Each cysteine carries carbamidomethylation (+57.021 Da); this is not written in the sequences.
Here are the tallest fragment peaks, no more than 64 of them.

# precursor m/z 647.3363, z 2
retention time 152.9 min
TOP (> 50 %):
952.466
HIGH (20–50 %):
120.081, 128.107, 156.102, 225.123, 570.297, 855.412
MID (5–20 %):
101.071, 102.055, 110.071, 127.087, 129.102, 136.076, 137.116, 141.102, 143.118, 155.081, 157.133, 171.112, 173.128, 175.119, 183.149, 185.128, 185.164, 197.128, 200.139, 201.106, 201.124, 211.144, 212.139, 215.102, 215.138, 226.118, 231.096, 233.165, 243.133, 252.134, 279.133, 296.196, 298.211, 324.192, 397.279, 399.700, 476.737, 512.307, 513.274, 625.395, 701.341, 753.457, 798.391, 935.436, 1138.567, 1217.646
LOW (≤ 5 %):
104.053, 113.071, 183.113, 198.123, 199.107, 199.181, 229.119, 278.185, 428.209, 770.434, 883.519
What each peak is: [(175.119, "y1 +R"), (513.274, "y5"), (570.297, "y6 +G"), (701.341, "y7 +M"), (798.391, "y8 +P"), (399.700, "y8^2"), (855.412, "y9 +G"), (428.209, "y9^2"), (952.466, "y10 +P"), (476.737, "y10^2"), (1138.567, "y12 +SV"), (156.102, "b1 +(ac)-I"), (243.133, "b2 +S"), (935.436, "y10-NH3"), (225.123, "b2-H2O"), (324.192, "b3-H2O"), (128.107, "a1"), (215.138, "a2"), (127.087, "internal PG-CO"), (155.081, "internal PG"), (197.128, "internal VP"), (252.134, "internal PGP"), (104.053, "immonium M")]
Proposed peptide: (ac)-ISVPGPMGPSGPR
Posterior probability: 0.99
Mods: acetylation on the N-terminus | Monoisotopic mass: 1292.6547 Da | Matched intensity: 59% | Backbone bonds with an ion: 9 of 12 | Source protein: Collagen alpha-1(I) chain (COL1A1, P02452) | Protein positions: 175-187 | Precursor neutral mass: 1292.658 Da

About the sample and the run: The sample derives from Homo sapiens. Sample details: material: breast tumour tissue (FFPE) spiked with super-SILAC mix. Frag. method: HCD.